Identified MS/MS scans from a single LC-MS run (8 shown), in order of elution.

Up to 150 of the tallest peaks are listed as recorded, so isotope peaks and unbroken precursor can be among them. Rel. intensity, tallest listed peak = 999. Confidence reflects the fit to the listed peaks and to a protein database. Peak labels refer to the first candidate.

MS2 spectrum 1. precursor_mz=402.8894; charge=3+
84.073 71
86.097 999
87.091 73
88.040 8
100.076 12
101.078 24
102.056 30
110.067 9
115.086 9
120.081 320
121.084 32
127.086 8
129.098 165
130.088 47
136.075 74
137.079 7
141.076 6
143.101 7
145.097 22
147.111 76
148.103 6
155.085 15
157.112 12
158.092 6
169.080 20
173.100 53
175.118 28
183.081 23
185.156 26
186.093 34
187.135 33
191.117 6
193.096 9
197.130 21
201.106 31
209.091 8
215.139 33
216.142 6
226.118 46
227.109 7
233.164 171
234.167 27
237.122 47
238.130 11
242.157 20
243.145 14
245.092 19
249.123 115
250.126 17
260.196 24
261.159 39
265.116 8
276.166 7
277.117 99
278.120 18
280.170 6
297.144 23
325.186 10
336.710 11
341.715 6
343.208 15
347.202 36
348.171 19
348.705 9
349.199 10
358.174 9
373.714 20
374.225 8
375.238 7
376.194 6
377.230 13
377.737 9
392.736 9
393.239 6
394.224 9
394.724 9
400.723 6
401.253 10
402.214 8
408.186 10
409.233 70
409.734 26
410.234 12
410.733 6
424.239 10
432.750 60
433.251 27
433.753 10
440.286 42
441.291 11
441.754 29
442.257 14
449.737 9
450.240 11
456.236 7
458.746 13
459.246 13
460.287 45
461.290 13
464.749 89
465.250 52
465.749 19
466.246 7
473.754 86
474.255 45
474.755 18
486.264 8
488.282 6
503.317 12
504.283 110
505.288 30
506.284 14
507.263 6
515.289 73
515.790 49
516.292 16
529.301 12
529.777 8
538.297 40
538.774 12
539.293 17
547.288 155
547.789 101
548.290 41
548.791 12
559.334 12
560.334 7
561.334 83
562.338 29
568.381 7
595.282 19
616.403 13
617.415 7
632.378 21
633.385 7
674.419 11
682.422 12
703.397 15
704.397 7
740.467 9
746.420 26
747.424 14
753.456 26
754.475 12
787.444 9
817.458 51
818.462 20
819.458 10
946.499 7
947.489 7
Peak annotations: 147.111 y1; 260.196 y2; 504.283 y4; 632.378 y5; 746.420 y6; 373.714 y6^2+; 817.458 y7; 409.233 y7^2+; 946.499 y8; 473.754 y8^2+; 547.288 y9^2+; 261.159 b2; 130.088 y1-NH3; 440.286 y4-CH4SO; 568.381 y5-CH4SO; 682.422 y6-CH4SO; 341.715 y6-CH4SO^2+; 753.456 y7-CH4SO; 441.754 y8-CH4SO^2+; 464.749 y8-H2O^2+; 515.289 y9-CH4SO^2+; 538.774 y9-NH3^2+; 233.164 a2; 243.145 internal-NK; 249.123 internal-FE-CO; 277.117 internal-FE; 86.097 immonium L/I; 102.056 immonium E; 120.081 immonium F; 121.084 immonium F isotope; 234.167 a2 isotope; 250.126 internal-FE-CO isotope; 278.120 internal-FE isotope; 409.734 y7^2+ isotope; 410.234 y7^2+ 2nd isotope; 410.733 y7^2+ 3rd isotope; 441.291 y4-CH4SO isotope; 442.257 y8-CH4SO^2+ isotope; 465.250 y8-H2O^2+ isotope; 465.749 y8-H2O^2+ 2nd isotope; 466.246 y8-H2O^2+ 3rd isotope; 474.255 y8^2+ isotope; 474.755 y8^2+ 2nd isotope; 505.288 y4 isotope; 515.790 y9-CH4SO^2+ isotope; 516.292 y9-CH4SO^2+ 2nd isotope; 547.789 y9^2+ isotope; 548.290 y9^2+ 2nd isotope; 548.791 y9^2+ 3rd isotope; 633.385 y5 isotope; 747.424 y6 isotope; 818.462 y7 isotope
Best match: IFEANKPM[+15.9949]LK
Confidence in the match: secure, 99%
Next best: none
Bond coverage: 8 of 9
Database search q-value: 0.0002
Protein: Potassium binding protein Kbp (kbp, P0ADE6)
Apparently also in the isolation window: GAITIATR/2 at m/z 401.74, with 175.118 y1; 276.166 y2; 347.202 y3; 460.287 y4; 561.334 y5; 674.419 y6

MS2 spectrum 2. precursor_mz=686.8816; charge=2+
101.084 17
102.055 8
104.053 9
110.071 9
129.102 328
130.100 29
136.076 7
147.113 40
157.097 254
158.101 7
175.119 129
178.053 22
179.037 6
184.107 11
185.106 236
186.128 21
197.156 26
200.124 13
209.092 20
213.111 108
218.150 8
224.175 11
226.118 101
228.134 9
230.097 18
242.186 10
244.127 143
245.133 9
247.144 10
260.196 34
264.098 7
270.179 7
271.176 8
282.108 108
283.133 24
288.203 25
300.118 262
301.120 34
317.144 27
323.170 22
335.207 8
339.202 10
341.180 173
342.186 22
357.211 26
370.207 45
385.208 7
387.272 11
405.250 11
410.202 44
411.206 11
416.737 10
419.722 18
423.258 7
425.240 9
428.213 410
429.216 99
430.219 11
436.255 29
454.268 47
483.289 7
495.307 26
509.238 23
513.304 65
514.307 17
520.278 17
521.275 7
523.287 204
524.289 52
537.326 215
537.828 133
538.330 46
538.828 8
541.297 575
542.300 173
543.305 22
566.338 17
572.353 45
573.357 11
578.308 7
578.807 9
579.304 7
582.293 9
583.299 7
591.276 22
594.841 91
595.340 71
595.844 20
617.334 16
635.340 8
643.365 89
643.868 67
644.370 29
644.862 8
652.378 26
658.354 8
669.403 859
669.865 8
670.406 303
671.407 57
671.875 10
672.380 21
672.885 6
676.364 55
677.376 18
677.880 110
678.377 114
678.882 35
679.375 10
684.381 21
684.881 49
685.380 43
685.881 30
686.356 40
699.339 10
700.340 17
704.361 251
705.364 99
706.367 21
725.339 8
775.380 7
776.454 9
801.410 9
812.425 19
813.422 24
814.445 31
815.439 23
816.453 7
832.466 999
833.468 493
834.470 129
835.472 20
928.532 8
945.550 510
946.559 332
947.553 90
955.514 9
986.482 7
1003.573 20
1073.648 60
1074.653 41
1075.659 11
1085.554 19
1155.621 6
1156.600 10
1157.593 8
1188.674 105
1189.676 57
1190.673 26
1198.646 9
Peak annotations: 175.119 y1; 288.203 y2; 387.272 y3; 572.353 y5; 669.403 y6; 335.207 y6^2+; 832.466 y7; 416.737 y7^2+; 945.550 y8; 1073.648 y9; 537.326 y9^2+; 1188.674 y10; 594.841 y10^2+; 643.365 y11^2+; 300.118 b3; 428.213 b4; 541.297 b5; 704.361 b6; 801.410 b7; 1085.554 b10; 1198.646 b11; 271.176 y2-NH3; 652.378 y6-NH3; 928.532 y8-NH3; 282.108 b3-H2O; 410.202 b4-H2O; 523.287 b5-H2O; 157.097 a2; 513.304 a5; 676.364 a6; 677.880 p-H2O^2+; 228.134 internal-QV; 242.186 internal-KI; 244.127 internal-DK; 341.180 internal-PDK; 357.211 internal-DKI; 405.250 internal-KIY; 454.268 internal-PDKI; 520.278 internal-DKIY; 136.076 immonium Y; 158.101 a2 isotope; 245.133 internal-DK isotope; 301.120 b3 isotope; 342.186 internal-PDK isotope; 411.206 b4-H2O isotope; 429.216 b4 isotope; 430.219 b4 2nd isotope; 514.307 a5 isotope; 524.289 b5-H2O isotope; 537.828 y9^2+ isotope; 538.330 y9^2+ 2nd isotope; 538.828 y9^2+ 3rd isotope; 542.300 b5 isotope; 543.305 b5 2nd isotope; 573.357 y5 isotope; 595.340 y10^2+ isotope; 595.844 y10^2+ 2nd isotope; 643.868 y11^2+ isotope; 644.370 y11^2+ 2nd isotope; 670.406 y6 isotope; 671.407 y6 2nd isotope; 678.377 p-H2O^2+ isotope; 678.882 p-H2O^2+ 2nd isotope; 705.364 b6 isotope; 706.367 b6 2nd isotope; 833.468 y7 isotope; 834.470 y7 2nd isotope; 835.472 y7 3rd isotope; 946.559 y8 isotope; 1074.653 y9 isotope; 1075.659 y9 2nd isotope; 1189.676 y10 isotope; 1190.673 y10 2nd isotope
Best match: SPDKIYPGQVLR
Confidence in the match: secure, 99%
Next best: none
Bond coverage: 10 of 11
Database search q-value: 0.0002
Protein: Potassium binding protein Kbp (kbp, P0ADE6)

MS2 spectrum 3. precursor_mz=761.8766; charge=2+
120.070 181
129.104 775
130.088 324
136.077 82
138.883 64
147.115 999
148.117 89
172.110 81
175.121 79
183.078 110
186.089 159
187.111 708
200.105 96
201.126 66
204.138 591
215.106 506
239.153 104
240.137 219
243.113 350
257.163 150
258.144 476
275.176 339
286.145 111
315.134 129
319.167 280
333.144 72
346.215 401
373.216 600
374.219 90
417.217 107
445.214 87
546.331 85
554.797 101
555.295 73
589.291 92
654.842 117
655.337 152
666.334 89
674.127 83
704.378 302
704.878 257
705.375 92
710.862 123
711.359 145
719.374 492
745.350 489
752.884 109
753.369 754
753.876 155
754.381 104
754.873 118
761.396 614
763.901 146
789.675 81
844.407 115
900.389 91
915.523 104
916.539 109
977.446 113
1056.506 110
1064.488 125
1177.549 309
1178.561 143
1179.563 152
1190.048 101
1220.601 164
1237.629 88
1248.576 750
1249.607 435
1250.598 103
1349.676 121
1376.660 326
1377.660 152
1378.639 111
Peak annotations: 147.115 y1; 275.176 y2; 346.215 y3; 546.331 y5; 554.797 y10^2+; 1237.629 y11; 654.842 y12^2+; 704.378 y13^2+; 215.106 b2; 286.145 b3; 977.446 b9; 1064.488 b10; 1177.549 b11; 589.291 b11^2+; 1376.660 b13; 129.104 y1-H2O; 130.088 y1-NH3; 257.163 y2-H2O; 1220.601 y11-NH3; 187.111 a2; 258.144 a3; 752.884 p-H2O^2+; 753.369 p-NH3^2+; 172.110 internal-AQ-CO; 200.105 internal-AQ; 201.126 internal-SL; 148.117 y1 isotope; 555.295 y10^2+ isotope; 704.878 y13^2+ isotope; 705.375 y13^2+ 2nd isotope; 753.876 p-NH3^2+ isotope; 754.381 p-NH3^2+ 2nd isotope; 1178.561 b11 isotope; 1179.563 b11 2nd isotope; 1377.660 b13 isotope
Best match: DVAESDRGFSLAQK
Confidence in the match: secure, 99%
Next best: none
Bond coverage: 9 of 13
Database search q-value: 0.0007
Protein: Aconitate hydratase B (acnB, P36683)

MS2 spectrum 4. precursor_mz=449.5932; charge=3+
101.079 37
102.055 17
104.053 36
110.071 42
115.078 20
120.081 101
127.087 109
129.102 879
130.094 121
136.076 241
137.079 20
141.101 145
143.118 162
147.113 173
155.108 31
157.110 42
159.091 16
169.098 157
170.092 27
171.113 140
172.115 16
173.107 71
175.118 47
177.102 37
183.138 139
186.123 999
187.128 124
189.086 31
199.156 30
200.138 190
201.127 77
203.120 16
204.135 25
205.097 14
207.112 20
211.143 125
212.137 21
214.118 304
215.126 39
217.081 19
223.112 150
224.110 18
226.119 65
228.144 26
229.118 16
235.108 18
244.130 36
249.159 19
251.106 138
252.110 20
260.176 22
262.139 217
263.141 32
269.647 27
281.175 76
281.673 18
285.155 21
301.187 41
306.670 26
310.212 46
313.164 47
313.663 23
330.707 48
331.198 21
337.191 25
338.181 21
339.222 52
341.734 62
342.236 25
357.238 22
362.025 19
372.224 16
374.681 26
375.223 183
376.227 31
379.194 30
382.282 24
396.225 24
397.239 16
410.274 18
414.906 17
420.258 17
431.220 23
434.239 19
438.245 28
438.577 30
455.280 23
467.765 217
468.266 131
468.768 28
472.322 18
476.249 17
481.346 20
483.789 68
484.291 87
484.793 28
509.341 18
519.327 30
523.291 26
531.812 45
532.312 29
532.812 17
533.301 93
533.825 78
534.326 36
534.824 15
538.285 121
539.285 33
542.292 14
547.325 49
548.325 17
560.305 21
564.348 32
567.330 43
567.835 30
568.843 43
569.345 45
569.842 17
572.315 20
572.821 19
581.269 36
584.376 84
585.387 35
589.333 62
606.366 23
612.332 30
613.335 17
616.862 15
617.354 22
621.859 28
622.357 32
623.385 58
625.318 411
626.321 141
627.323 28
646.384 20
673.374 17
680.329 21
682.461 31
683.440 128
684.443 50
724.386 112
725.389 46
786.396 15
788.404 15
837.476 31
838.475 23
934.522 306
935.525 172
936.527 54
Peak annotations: 147.113 y1; 262.139 y2; 375.223 y3; 538.285 y4; 269.647 y4^2+; 625.318 y5; 313.164 y5^2+; 724.386 y6; 837.476 y7; 934.522 y8; 467.765 y8^2+; 531.812 y9^2+; 567.330 y10^2+; 616.862 y11^2+; 214.118 b2; 285.155 b3; 623.385 b6; 129.102 y1-H2O; 244.130 y2-H2O; 396.225 b4-NH3; 186.123 a2; 143.118 internal-VA-CO; 171.113 internal-VA; 200.138 internal-AK; 211.143 internal-PL; 229.118 internal-ID; 310.212 internal-PLV; 410.274 internal-AKPL; 560.305 internal-PLVSY; 136.076 immonium Y; 137.079 immonium Y isotope; 172.115 internal-VA isotope; 187.128 a2 isotope; 263.141 y2 isotope; 313.663 y5^2+ isotope; 376.227 y3 isotope; 468.266 y8^2+ isotope; 468.768 y8^2+ 2nd isotope; 532.312 y9^2+ isotope; 532.812 y9^2+ 2nd isotope; 539.285 y4 isotope; 567.835 y10^2+ isotope; 626.321 y5 isotope; 627.323 y5 2nd isotope; 725.389 y6 isotope; 838.475 y7 isotope; 935.525 y8 isotope; 936.527 y8 2nd isotope
Best match: NVAKPLVSYIDK
Confidence in the match: secure, 99%
Next best: none
Bond coverage: 11 of 11
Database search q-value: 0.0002
Protein: Glucose-1-phosphatase (agp, P19926)

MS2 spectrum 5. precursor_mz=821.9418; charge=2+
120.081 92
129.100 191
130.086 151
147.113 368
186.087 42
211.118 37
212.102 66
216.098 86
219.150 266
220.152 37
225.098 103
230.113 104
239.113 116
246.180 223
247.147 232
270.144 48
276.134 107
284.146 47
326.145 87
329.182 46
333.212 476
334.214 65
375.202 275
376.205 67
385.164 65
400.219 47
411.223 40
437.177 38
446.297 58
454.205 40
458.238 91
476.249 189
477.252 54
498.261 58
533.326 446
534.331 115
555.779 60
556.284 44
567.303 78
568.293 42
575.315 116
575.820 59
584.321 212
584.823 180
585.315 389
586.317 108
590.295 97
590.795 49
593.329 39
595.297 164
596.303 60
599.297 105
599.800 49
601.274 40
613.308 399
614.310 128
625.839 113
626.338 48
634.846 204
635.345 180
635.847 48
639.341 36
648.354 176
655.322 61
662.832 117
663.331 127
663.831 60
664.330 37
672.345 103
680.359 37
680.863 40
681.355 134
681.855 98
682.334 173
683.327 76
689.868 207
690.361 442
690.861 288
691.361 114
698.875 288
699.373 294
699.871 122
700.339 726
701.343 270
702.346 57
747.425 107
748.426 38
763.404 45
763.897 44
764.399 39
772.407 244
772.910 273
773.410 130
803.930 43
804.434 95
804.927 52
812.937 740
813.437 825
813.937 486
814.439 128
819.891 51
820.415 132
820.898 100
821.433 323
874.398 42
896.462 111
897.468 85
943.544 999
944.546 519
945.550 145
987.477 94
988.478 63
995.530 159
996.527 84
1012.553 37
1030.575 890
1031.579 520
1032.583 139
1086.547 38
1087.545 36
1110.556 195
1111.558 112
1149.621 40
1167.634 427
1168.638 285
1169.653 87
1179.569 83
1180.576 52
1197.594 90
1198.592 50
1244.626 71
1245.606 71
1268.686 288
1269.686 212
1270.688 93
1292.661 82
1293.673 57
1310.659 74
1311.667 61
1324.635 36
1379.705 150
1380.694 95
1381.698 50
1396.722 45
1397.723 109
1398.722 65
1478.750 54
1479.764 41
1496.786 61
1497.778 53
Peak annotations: 147.113 y1; 246.180 y2; 333.212 y3; 446.297 y4; 533.326 y5; 648.354 y6; 747.425 y7; 943.544 y9; 1030.575 y10; 1167.634 y11; 584.321 y11^2+; 1268.686 y12; 634.846 y12^2+; 698.875 y13^2+; 772.407 y14^2+; 247.147 b2; 375.202 b3; 476.249 b4; 613.308 b5; 700.339 b6; 896.462 b8; 995.530 b9; 1110.556 b10; 555.779 b10^2+; 1197.594 b11; 599.297 b11^2+; 129.100 y1-H2O; 130.086 y1-NH3; 1149.621 y11-H2O; 575.315 y11-H2O^2+; 625.839 y12-H2O^2+; 689.868 y13-H2O^2+; 763.404 y14-H2O^2+; 458.238 b4-H2O; 595.297 b5-H2O; 682.334 b6-H2O; 1179.569 b11-H2O; 590.295 b11-H2O^2+; 1292.661 b12-H2O; 1379.705 b13-H2O; 1478.750 b14-H2O; 219.150 a2; 585.315 a5; 672.345 a6; 812.937 p-H2O^2+; 211.118 internal-TH-CO; 212.102 internal-QT-H2O; 225.098 internal-HS; 230.113 internal-QT; 239.113 internal-TH; 276.134 internal-FQ; 326.145 internal-THS; 411.223 internal-PVVD; 454.205 internal-QTHS; 120.081 immonium F; 220.152 a2 isotope; 334.214 y3 isotope; 376.205 b3 isotope; 477.252 b4 isotope; 534.331 y5 isotope; 556.284 b10^2+ isotope; 575.820 y11-H2O^2+ isotope; 584.823 y11^2+ isotope; 586.317 a5 isotope; 590.795 b11-H2O^2+ isotope; 596.303 b5-H2O isotope; 599.800 b11^2+ isotope; 614.310 b5 isotope; 626.338 y12-H2O^2+ isotope; 635.345 y12^2+ isotope; 635.847 y12^2+ 2nd isotope; 699.373 y13^2+ isotope; 699.871 y13^2+ 2nd isotope; 701.343 b6 isotope; 702.346 b6 2nd isotope; 748.426 y7 isotope; 772.910 y14^2+ isotope; 773.410 y14^2+ 2nd isotope; 813.437 p-H2O^2+ isotope; 813.937 p-H2O^2+ 2nd isotope; 814.439 p-H2O^2+ 3rd isotope; 897.468 b8 isotope; 944.546 y9 isotope; 945.550 y9 2nd isotope; 996.527 b9 isotope; 1031.579 y10 isotope; 1032.583 y10 2nd isotope; 1111.558 b10 isotope; 1168.638 y11 isotope; 1180.576 b11-H2O isotope; 1198.592 b11 isotope; 1269.686 y12 isotope; 1270.688 y12 2nd isotope; 1293.673 b12-H2O isotope; 1479.764 b14-H2O isotope
Best match: VFQTHSPVVDSISVK
Confidence in the match: secure, 99%
Next best: none
Bond coverage: 13 of 14
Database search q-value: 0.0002
Protein: Large ribosomal subunit protein bL19 (rplS, P0A7K8)
Apparently also in the isolation window: SGALAGTVLNDANNQAK/2 at m/z 822.42, with 216.098 b3; 329.182 b4; 400.219 b5; 874.398 y8; 987.477 y9; 1086.547 y10; 1244.626 y12

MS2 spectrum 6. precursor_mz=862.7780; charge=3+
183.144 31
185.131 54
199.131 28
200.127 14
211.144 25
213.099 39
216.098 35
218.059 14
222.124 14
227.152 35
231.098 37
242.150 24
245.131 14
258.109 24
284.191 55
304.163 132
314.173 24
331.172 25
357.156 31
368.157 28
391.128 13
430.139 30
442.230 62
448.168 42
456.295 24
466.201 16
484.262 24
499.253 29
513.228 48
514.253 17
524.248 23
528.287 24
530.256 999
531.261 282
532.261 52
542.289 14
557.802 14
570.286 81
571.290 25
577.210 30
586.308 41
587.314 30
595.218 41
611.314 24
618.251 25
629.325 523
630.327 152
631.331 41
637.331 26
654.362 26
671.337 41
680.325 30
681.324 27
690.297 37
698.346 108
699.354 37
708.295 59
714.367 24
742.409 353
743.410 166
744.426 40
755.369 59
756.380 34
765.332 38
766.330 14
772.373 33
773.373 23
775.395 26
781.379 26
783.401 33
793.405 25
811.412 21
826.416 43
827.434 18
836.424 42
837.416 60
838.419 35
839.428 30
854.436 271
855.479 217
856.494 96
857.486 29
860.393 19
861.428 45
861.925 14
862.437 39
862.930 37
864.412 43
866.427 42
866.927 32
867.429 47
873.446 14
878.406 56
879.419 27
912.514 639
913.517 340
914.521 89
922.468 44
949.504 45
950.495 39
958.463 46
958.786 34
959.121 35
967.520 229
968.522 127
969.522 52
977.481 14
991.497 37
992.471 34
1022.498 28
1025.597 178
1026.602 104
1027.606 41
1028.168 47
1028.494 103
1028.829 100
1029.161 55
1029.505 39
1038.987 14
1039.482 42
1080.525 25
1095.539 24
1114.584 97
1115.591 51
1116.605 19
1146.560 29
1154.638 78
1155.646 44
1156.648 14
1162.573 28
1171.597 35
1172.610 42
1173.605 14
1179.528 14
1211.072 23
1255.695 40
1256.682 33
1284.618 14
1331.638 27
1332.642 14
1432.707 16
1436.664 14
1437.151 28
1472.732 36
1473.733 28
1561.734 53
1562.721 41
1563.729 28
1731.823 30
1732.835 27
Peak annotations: 304.163 y2; 530.256 y4; 629.325 y5; 742.409 y6; 855.479 y7; 912.514 y8; 1025.597 y9; 1154.638 y10; 1255.695 y11; 1472.732 y13; 185.131 b2; 314.173 b3; 442.230 b4; 499.253 b5; 570.286 b6; 698.346 b7; 755.369 b8; 854.436 b9; 967.520 b10; 1114.584 b11; 1171.597 b12; 1331.638 b13; 1432.707 b14; 1561.734 b15; 1731.823 b17; 513.228 y4-NH3; 611.314 y5-H2O; 680.325 b7-H2O; 836.424 b9-H2O; 837.416 b9-NH3; 949.504 b10-H2O; 950.495 b10-NH3; 542.289 a6; 218.059 internal-GC[+57.0215]; 231.098 internal-TE; 258.109 internal-EQ; 391.128 internal-C[+57.0215]TE; 531.261 y4 isotope; 532.261 y4 2nd isotope; 571.290 b6 isotope; 630.327 y5 isotope; 631.331 y5 2nd isotope; 681.324 b7-H2O isotope; 699.354 b7 isotope; 743.410 y6 isotope; 838.419 b9-NH3 isotope; 839.428 b9-NH3 2nd isotope; 913.517 y8 isotope; 914.521 y8 2nd isotope; 968.522 b10 isotope; 969.522 b10 2nd isotope; 1026.602 y9 isotope; 1027.606 y9 2nd isotope; 1115.591 b11 isotope; 1155.646 y10 isotope; 1156.648 y10 2nd isotope; 1172.610 b12 isotope; 1173.605 b12 2nd isotope; 1332.642 b13 isotope; 1473.733 y13 isotope; 1732.835 b17 isotope
Best match: LAEQGAQGVIFGC[+57.0215]TEIGLLVPEER
Confidence in the match: secure, 99%
Next best: none
Bond coverage: 20 of 23
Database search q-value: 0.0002
Protein: L-aspartate/glutamate-specific racemase (ygeA, A0A0H3JGH6)

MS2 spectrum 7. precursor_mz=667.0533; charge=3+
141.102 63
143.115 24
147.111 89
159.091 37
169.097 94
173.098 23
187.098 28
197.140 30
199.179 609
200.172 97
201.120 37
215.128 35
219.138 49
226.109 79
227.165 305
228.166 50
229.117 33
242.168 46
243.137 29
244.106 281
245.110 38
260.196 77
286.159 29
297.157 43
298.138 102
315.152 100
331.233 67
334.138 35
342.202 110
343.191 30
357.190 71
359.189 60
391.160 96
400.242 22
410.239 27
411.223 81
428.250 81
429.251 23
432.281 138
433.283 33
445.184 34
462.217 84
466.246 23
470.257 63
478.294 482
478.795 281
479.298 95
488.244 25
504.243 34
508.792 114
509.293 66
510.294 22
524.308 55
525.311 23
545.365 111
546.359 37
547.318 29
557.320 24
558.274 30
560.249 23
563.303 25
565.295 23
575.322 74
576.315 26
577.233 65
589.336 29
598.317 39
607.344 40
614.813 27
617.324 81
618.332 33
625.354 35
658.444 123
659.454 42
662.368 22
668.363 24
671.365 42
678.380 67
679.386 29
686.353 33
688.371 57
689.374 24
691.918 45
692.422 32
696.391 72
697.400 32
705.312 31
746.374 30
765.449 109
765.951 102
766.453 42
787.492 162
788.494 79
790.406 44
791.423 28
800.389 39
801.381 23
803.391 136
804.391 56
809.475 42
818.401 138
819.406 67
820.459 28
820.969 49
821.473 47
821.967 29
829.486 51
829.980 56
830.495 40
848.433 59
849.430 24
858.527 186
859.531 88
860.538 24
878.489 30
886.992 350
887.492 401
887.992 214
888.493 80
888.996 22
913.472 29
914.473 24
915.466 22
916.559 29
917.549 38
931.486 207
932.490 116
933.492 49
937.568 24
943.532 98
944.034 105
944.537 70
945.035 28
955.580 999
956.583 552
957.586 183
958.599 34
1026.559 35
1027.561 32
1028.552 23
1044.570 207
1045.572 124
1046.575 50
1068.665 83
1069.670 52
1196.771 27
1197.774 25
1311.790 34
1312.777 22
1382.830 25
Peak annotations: 147.111 y1; 260.196 y2; 331.233 y3; 432.281 y4; 545.365 y5; 658.444 y6; 787.492 y7; 858.527 y8; 955.580 y9; 478.294 y9^2+; 1068.665 y10; 1311.790 y12; 1382.830 y13; 691.918 y13^2+; 765.449 y14^2+; 829.486 y15^2+; 886.992 y16^2+; 943.532 y17^2+; 342.202 b3; 470.257 b4; 617.324 b5; 688.371 b6; 803.391 b7; 931.486 b8; 466.246 b8^2+; 1044.570 b9; 937.568 y9-H2O; 820.969 y15-NH3^2+; 913.472 b8-H2O; 1026.559 b9-H2O; 598.317 b11-NH3^2+; 199.179 a2; 589.336 a5; 141.102 internal-PA-CO; 169.097 internal-PA; 229.117 internal-LD; 298.138 internal-PAE; 334.138 internal-FAD; 391.160 internal-DQF; 411.223 internal-IPAE; 428.250 internal-ADKI; 504.243 internal-LDQF; 524.308 internal-PAELL; 625.354 internal-PAELLT; 429.251 internal-ADKI isotope; 433.283 y4 isotope; 478.795 y9^2+ isotope; 479.298 y9^2+ 2nd isotope; 525.311 internal-PAELL isotope; 618.332 b5 isotope; 689.374 b6 isotope; 692.422 y13^2+ isotope; 765.951 y14^2+ isotope; 766.453 y14^2+ 2nd isotope; 788.494 y7 isotope; 804.391 b7 isotope; 821.473 y15-NH3^2+ isotope; 829.980 y15^2+ isotope; 859.531 y8 isotope; 860.538 y8 2nd isotope; 887.492 y16^2+ isotope; 887.992 y16^2+ 2nd isotope; 888.493 y16^2+ 3rd isotope; 914.473 b8-H2O isotope; 932.490 b8 isotope; 933.492 b8 2nd isotope; 944.034 y17^2+ isotope; 944.537 y17^2+ 2nd isotope; 945.035 y17^2+ 3rd isotope; 956.583 y9 isotope; 957.586 y9 2nd isotope; 1027.561 b9-H2O isotope; 1045.572 b9 isotope; 1046.575 b9 2nd isotope; 1069.670 y10 isotope
Best match: LLDQFADKIPAELLTALK
Confidence in the match: secure, 99%
Next best: none
Bond coverage: 17 of 17
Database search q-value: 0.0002
Protein: Probable pyruvate-flavodoxin oxidoreductase (ydbK, P52647)

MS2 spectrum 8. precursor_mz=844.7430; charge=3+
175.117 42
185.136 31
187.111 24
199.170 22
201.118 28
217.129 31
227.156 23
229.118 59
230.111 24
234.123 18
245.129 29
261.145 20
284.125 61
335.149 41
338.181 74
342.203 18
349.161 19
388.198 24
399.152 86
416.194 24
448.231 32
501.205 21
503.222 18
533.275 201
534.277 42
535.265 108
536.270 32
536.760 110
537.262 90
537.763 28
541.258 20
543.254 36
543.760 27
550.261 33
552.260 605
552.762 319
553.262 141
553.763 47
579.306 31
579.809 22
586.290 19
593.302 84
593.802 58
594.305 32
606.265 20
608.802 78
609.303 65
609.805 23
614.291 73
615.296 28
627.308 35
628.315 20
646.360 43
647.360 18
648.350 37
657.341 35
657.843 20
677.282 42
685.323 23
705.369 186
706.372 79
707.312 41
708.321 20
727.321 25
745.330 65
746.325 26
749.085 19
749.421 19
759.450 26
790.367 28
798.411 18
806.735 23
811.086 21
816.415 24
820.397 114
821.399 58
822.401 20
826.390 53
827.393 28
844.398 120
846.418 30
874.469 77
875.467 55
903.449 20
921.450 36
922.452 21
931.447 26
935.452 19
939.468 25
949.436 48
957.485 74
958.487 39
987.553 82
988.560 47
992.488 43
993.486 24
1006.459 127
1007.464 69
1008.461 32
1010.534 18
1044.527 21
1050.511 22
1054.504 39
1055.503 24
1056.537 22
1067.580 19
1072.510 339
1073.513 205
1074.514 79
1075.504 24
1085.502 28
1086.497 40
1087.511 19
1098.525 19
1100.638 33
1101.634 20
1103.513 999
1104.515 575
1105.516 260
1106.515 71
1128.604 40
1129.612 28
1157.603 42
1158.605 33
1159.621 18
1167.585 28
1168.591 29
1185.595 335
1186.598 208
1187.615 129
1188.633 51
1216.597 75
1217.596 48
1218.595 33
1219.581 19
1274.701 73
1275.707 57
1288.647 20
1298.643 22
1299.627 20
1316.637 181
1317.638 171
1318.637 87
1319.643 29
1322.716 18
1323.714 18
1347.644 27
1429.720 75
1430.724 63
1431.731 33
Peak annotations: 175.117 y1; 335.149 y2; 448.231 y3; 535.265 y4; 648.350 y5; 705.369 y6; 820.397 y7; 949.436 y8; 1006.459 y9; 1103.513 y10; 552.260 y10^2+; 1216.597 y11; 608.802 y11^2+; 1347.644 y12; 501.205 b4; 614.291 b5; 745.330 b6; 957.485 b8; 1072.510 b9; 536.760 b9^2+; 1185.595 b10; 593.302 b10^2+; 1316.637 b11; 1429.720 b12; 1085.502 y10-H2O; 543.254 y10-H2O^2+; 727.321 b6-H2O; 826.390 b7-H2O; 939.468 b8-H2O; 1054.504 b9-H2O; 1167.585 b10-H2O; 1157.603 a10; 1288.647 a11; 229.118 internal-LD; 245.129 internal-LM; 284.125 internal-PGE; 342.203 internal-LDL; 399.152 internal-PGED; 536.270 y4 isotope; 537.262 b9^2+ isotope; 537.763 b9^2+ 2nd isotope; 543.760 y10-H2O^2+ isotope; 552.762 y10^2+ isotope; 553.262 y10^2+ 2nd isotope; 553.763 y10^2+ 3rd isotope; 593.802 b10^2+ isotope; 594.305 b10^2+ 2nd isotope; 609.303 y11^2+ isotope; 609.805 y11^2+ 2nd isotope; 615.296 b5 isotope; 706.372 y6 isotope; 821.399 y7 isotope; 822.401 y7 2nd isotope; 827.393 b7-H2O isotope; 958.487 b8 isotope; 1007.464 y9 isotope; 1008.461 y9 2nd isotope; 1055.503 b9-H2O isotope; 1073.513 b9 isotope; 1074.514 b9 2nd isotope; 1104.515 y10 isotope; 1105.516 y10 2nd isotope; 1106.515 y10 3rd isotope; 1158.605 a10 isotope; 1168.591 b10-H2O isotope; 1186.598 b10 isotope; 1217.596 y11 isotope; 1218.595 y11 2nd isotope; 1317.638 b11 isotope; 1318.637 b11 2nd isotope; 1319.643 b11 3rd isotope; 1430.724 b12 isotope; 1431.731 b12 2nd isotope
Best match: ESFHLMVLDLMLPGEDGLSIC[+57.0215]R
Confidence in the match: secure, 99%
Next best: none
Bond coverage: 17 of 21
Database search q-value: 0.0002
Protein: DNA-binding dual transcriptional regulator OmpR (ompR, P0AA18)

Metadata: Sample source (organism): Escherichia coli. Cells lysed by homogenizer and sonication; aggregate pellet washed with Triton X-100/deoxycholate, solubilized in 8 M urea, reduced, alkylated, trypsin digested, C18 cleaned; nano-LC C18 reverse phase, Q Exactive HF positive mode DDA top 10. Sample conditions: material: cells; extract: insoluble protein aggregates (detergent-washed pellet). The sample was digested using trypsin. Mass spectrometer: Q Exactive HF.